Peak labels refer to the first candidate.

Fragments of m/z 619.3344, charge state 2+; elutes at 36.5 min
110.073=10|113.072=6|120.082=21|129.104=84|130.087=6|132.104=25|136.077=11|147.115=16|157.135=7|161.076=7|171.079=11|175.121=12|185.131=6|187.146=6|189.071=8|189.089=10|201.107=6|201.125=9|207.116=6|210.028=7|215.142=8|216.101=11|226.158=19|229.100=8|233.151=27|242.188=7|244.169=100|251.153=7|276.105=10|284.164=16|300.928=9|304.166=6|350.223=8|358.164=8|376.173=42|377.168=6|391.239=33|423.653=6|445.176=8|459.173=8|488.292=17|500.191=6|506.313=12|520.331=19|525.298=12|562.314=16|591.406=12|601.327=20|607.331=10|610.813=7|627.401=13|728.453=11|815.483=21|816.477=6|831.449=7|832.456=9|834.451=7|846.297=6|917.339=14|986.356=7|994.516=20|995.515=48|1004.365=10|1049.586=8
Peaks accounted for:
ion	m/z
y1 +R	175.12
y6	627.40
y7 +T	728.45
y8 +S	815.48
y10 +SF	1049.59
y10^2	525.30
b2 +GM	189.07
b3 +S	276.11
a2	161.08
parent-NH3^2	610.81
immonium F	120.08
Putative IDs:
#1 GMSFSTGGPIKR 90%
Calculated mass: 1236.6285 Da | Precursor mass error: +20.8 ppm | Share of listed intensity explained: 14% | Cleavages seen: 6 of 11 | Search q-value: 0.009 | Measured neutral mass: 1236.654 Da

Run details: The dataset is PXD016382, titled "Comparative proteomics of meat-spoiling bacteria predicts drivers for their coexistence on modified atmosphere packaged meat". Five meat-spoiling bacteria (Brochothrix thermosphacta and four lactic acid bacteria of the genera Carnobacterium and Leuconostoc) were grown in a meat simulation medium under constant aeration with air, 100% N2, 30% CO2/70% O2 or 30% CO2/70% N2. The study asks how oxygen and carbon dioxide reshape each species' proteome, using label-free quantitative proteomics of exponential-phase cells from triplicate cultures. Sample details: material: bacterial cells; medium: meat simulation medium; time: exponential growth phase. The digesting enzyme was trypsin. Run on Q Exactive HF-X, fragmented with HCD.